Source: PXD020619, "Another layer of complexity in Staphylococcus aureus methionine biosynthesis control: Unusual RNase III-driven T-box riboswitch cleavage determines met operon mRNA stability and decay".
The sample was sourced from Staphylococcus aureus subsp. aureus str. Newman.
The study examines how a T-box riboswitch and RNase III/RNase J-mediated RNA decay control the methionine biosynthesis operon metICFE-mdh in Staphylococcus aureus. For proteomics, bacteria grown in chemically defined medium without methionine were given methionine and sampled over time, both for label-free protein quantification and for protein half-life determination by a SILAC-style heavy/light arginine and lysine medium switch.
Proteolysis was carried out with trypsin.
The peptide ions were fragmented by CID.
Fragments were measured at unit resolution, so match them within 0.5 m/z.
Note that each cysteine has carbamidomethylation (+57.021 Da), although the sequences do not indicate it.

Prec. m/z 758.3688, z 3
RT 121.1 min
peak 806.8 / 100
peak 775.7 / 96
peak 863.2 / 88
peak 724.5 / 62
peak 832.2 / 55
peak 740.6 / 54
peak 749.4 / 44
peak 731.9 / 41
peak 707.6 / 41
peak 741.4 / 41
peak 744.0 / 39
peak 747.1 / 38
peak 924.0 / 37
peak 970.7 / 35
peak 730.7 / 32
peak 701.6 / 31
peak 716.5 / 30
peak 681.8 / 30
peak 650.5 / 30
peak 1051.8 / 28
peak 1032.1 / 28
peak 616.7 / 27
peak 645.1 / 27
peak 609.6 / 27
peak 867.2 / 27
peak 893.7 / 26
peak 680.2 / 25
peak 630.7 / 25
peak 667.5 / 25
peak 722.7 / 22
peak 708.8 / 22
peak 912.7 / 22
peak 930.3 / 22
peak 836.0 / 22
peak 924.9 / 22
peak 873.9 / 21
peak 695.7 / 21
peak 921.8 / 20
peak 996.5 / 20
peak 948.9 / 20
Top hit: GAANLALISEDPDLMDGIDSQK
Confidence: good
Formula: C95H157N25O37S
Bond coverage: 5 of 21
Species: Staphylococcus aureus
Precursor neutral mass: 2272.085 Da
Residues the ladder does not order: G1-L5, A6-L7, D11-K22
Ion assignments:
667.5: y12++
724.5: b8+
731.9: y13++
775.7: y14++
832.2: y15++
924.0: y17++